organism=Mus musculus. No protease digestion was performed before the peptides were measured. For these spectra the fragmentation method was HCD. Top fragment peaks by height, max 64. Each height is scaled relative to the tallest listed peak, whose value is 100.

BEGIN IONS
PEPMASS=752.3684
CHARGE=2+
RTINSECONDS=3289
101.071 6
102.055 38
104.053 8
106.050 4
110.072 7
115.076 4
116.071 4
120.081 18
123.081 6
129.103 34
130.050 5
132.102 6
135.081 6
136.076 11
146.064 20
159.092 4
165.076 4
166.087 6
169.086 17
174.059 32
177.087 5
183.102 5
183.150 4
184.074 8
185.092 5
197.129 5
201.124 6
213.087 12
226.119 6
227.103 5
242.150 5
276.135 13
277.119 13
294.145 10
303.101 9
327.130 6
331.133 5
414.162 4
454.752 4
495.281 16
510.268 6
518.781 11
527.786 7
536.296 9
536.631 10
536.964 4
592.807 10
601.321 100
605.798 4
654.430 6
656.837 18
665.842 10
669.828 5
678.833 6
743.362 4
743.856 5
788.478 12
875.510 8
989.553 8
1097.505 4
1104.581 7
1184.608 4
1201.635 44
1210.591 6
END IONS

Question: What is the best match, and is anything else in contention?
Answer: [+42.0106]-MEPDNSPRKIQF 99%

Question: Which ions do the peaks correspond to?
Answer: 101.071 = imm. Q | 102.055 = imm. E | 104.053 = imm. M | 120.081 = imm. F | 146.064 = a1 | 166.087 = y1 | 174.059 = b1 | 185.092 = int(SP) | 213.087 = int(PD) | 227.103 = int(EP) | 242.150 = int(IQ) | 276.135 = y2-H2O | 277.119 = y2-NH3 | 294.145 = y2 | 303.101 = b2 | 327.130 = int(PDN) | 414.162 = int(PDNS) | 495.281 = y8++ | 592.807 = y10-NH3++ | 601.321 = y10++ | 605.798 = b10++ | 656.837 = y11-H2O++ | 665.842 = y11++ | 669.828 = b11++ | 743.362 = precursor-H2O++ | 743.856 = precursor-NH3++ | 788.478 = y6 | 875.510 = y7 | 989.553 = y8 | 1097.505 = b9 | 1104.581 = y9 | 1184.608 = y10-NH3 | 1201.635 = y10 | 1210.591 = b10

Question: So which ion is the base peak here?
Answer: The ion y10++ accounts for m/z 601.321: the last 10 residues (PDNSPRKIQF), charge 2+.

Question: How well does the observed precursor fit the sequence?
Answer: By calculation the m/z is 752.3667, which means an error of +2.3 ppm.